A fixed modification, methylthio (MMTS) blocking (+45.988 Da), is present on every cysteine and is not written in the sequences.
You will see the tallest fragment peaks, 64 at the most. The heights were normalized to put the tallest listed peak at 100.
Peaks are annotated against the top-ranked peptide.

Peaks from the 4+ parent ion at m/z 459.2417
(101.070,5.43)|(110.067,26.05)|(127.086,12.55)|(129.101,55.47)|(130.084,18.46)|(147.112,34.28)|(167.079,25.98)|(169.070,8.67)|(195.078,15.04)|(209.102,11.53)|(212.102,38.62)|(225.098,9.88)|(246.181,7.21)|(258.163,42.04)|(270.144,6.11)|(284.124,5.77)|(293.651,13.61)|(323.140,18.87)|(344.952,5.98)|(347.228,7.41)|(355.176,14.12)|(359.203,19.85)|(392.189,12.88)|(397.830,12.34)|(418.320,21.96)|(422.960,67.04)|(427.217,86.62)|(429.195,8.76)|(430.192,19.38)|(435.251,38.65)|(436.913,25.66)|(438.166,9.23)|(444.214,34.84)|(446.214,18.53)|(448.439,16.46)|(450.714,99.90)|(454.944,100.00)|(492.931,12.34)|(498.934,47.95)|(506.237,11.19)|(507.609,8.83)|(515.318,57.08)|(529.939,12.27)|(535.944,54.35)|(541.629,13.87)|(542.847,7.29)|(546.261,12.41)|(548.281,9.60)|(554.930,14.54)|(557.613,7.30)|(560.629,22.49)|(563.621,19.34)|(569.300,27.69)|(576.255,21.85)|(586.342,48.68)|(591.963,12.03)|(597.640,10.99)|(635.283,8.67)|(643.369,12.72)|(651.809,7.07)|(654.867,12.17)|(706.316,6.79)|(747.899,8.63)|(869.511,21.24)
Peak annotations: y1 at 147.112, y2 at 246.181, y3 at 347.228, y5 at 515.318, y5²⁺ at 258.163, y8 at 869.511, y11²⁺ at 586.342, y12²⁺ at 654.867, y12³⁺ at 436.913, y14²⁺ at 747.899, y14³⁺ at 498.934, y15³⁺ at 541.629, y16³⁺ at 560.629, b2 at 212.102, y1-H2O at 129.101, y1-NH3 at 130.084, b2-NH3 at 195.078, b4-NH3 at 438.166, b12-NH3²⁺ at 651.809, a1 at 127.086, internal PAT at 270.144, Imm-Q at 101.070
Hits:
  [Delta:H(2)C(2)]-QGQDAHSSKPEKPATVK: 80%
Precursor neutral mass: 1832.938 Da

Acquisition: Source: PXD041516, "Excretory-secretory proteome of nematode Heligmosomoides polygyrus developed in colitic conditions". Species: Heligmosomoides polygyrus bakeri. Sample details: material: excretory-secretory products; time: L4 stage (6 days post infection). Proteins were subjected to digestion with trypsin. Instrument: LTQ Orbitrap Elite.